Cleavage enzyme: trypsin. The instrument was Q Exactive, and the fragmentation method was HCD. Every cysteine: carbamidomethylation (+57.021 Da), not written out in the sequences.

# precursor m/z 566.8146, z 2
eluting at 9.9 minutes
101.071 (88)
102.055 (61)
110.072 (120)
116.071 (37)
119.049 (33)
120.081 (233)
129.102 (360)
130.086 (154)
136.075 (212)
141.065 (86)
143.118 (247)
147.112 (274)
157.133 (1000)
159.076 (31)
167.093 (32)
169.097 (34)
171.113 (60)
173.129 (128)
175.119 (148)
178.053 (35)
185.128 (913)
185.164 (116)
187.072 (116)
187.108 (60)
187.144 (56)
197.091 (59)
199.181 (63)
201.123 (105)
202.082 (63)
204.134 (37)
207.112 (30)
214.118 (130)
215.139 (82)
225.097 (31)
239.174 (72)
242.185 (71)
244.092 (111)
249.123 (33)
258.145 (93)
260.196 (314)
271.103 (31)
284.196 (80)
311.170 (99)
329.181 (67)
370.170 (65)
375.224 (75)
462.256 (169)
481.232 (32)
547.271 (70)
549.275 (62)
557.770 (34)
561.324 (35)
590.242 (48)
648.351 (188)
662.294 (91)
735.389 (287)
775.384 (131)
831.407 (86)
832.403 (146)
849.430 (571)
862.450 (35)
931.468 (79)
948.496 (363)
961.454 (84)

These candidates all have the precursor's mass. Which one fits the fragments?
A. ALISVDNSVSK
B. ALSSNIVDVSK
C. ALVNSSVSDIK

C fits best. The b and y ion matches total 3 for A, 3 for B and 11 for C.

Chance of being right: 99%
Ions assigned: 147.11 = y(1) +K | 260.20 = y(2) +I | 375.22 = y(3) +D | 462.26 = y(4) +S | 561.32 = y(5) +V | 648.35 = y(6) +S | 735.39 = y(7) +S | 849.43 = y(8) +N | 948.50 = y(9) +V | 185.13 = b(2) +AL | 284.20 = b(3) +V | 129.10 = y(1)-H2O | 130.09 = y(1)-NH3 | 242.19 = y(2)-H2O | 832.40 = y(8)-NH3 | 931.47 = y(9)-NH3 | 157.13 = a(2) | 169.10 = internal SV-H2O | 187.11 = internal SV | 202.08 = internal NS | 214.12 = internal VN